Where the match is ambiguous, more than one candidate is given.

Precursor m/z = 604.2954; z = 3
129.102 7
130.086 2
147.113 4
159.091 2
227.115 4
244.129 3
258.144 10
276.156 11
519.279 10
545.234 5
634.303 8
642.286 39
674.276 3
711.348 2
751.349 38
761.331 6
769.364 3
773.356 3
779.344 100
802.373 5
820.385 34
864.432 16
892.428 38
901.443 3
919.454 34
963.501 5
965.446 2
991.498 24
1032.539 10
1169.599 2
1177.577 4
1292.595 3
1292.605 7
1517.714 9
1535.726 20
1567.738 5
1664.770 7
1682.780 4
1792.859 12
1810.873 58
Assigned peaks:
| m/z | ion |
|---|---|
| 129.102 | y1-H2O |
| 130.086 | y1-NH3 |
| 147.113 | y1 |
| 159.091 | W immonium |
| 227.115 | b2-NH3 |
| 244.129 | internal-DK |
| 258.144 | y2-H2O |
| 276.156 | y2 |
| 519.279 | y4 |
| 545.234 | internal-WDKD |
| 634.303 | y5 |
| 642.286 | b6 |
| 751.349 | a7 |
| 761.331 | b7-H2O |
| 779.344 | b7 |
| 802.373 | y6-H2O |
| 820.385 | y6 |
| 864.432 | a8 |
| 892.428 | b8 |
| 901.443 | y7-H2O |
| 919.454 | y7 |
| 963.501 | a9 |
| 991.498 | b9 |
| 1032.539 | y8 |
| 1169.599 | y9 |
| 1177.577 | b10 |
| 1292.605 | b11 |
| 1517.714 | b13-H2O |
| 1535.726 | b13 |
| 1567.738 | y13 |
| 1664.770 | b14 |
| 1810.873 | precursor |
Assignment: SRPEGDHLVWDKDEK [high]
Molecular formula: C78H119N23O27
Monoisotopic mass: 1809.8646 Da
Precursor error: -0.1 ppm
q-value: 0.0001
Species: Trichoplusia ni
Measured neutral mass: 1809.864 Da

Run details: Species listed for the study: Spodoptera frugiperda and Trichoplusia ni. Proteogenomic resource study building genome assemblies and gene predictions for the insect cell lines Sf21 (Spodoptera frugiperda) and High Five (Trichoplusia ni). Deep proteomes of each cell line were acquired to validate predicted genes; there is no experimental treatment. Experimental condition: strain: High Five; material: cells; extract: tryptic peptides, high pH reversed-phase prefractionated; method: MaxQuant Andromeda peak list, HCD FTMS. Enzyme: trypsin. Multiply charged fragments may be listed at their singly charged m/z, since the data were charge-deconvoluted.